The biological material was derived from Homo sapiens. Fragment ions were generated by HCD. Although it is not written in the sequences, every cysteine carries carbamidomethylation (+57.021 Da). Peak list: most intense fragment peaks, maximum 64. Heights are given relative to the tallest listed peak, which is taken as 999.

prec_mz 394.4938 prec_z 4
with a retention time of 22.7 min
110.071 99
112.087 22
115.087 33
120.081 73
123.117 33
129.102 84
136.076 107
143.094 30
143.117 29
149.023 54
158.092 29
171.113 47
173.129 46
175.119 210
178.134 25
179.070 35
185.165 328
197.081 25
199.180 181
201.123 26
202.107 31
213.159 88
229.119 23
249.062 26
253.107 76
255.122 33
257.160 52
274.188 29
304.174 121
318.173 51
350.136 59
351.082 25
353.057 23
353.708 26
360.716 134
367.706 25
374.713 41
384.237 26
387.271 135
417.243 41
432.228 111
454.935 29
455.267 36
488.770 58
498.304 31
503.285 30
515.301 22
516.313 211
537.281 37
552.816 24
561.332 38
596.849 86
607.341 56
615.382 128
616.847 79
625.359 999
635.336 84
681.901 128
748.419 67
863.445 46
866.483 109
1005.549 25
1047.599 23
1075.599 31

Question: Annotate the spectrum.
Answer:
175.12 y1
274.19 y2
387.27 y3
516.31 y4
615.38 y5
866.48 y8
561.33 y10 2+
596.85 y11 2+
625.36 y12 2+
417.24 y12 3+
681.90 y13 2+
454.94 y13 3+
213.16 b2
158.09 y1-NH3
257.16 y2-NH3
498.30 y4-H2O
1005.55 y9-NH3
503.29 y9-NH3 2+
552.82 y10-NH3 2+
616.85 y12-NH3 2+
185.17 a2
143.12 internal IG-CO
171.11 internal IG
201.12 internal VE-CO
229.12 internal VE
384.24 internal GAVR
110.07 H immonium
112.09 R-NH3 immonium
455.27 y13 3+ M+1

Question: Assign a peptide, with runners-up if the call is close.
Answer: VLIGAVRGGHVEIVR
ID confidence: 99%
Competing matches: none in contention

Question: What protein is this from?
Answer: Kinase D-interacting substrate of 220 kDa (KIDINS220, Q9ULH0), residues 272 to 286.

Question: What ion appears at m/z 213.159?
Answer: The annotation at m/z 213.159 is b2, which stands for the first 2 residues (VL), charge 1+.

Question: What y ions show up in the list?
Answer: y1, y2, y3, y4, y5, y8, y10, y11, y12 and y13.

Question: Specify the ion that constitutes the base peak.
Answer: The signal at m/z 625.359 is annotated y12 2+: the last 12 residues (GAVRGGHVEIVR), charge 2+.